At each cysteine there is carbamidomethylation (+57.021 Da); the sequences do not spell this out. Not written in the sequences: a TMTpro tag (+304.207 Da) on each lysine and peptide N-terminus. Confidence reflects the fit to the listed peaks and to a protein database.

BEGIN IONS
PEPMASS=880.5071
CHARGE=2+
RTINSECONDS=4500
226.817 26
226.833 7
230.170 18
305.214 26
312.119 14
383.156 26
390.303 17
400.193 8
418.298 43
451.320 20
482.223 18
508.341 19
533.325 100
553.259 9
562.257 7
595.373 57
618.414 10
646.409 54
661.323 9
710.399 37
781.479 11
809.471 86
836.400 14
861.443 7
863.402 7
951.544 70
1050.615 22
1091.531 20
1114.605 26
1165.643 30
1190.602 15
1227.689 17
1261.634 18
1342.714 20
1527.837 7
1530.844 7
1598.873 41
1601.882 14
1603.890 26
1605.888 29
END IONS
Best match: IDIYAAVDSGK (firm)
Molecular formula: C67[13C]14H132N14[15N]4O24
Intensity explained: 66%
Bond coverage: 9 of 10
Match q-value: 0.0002
Protein: Putative flp pilus assembly protein CpaB (CpaB, Q6MRH1)
Position in protein: 143-153
Species: Bdellovibrio bacteriovorus
Neutral mass: 1759.000 Da
What each peak is: y1 at 451.32; y2 at 508.34; y3 at 595.37; y4 at 710.40; y8 at 1114.61; y9 at 1227.69; y10 at 1342.71; b1 at 418.30; b2 at 533.33; b3 at 646.41; b4 at 809.47; b6 at 951.54; b7 at 1050.62; b8 at 1165.64; a1 at 390.30; a3 at 618.41; a4 at 781.48; intact tag at 305.21

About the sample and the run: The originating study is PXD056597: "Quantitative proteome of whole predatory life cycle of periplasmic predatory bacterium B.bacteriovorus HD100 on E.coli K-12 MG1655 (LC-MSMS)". Organism(s): Bdellovibrio bacteriovorus HD100. The sample: strain: HD100 and K-12 MG1655; material: cell pellet; genotype: wild type; medium: Ca/HEPES buffer. Cleavage enzyme: trypsin. The instrument was Orbitrap Fusion Lumos.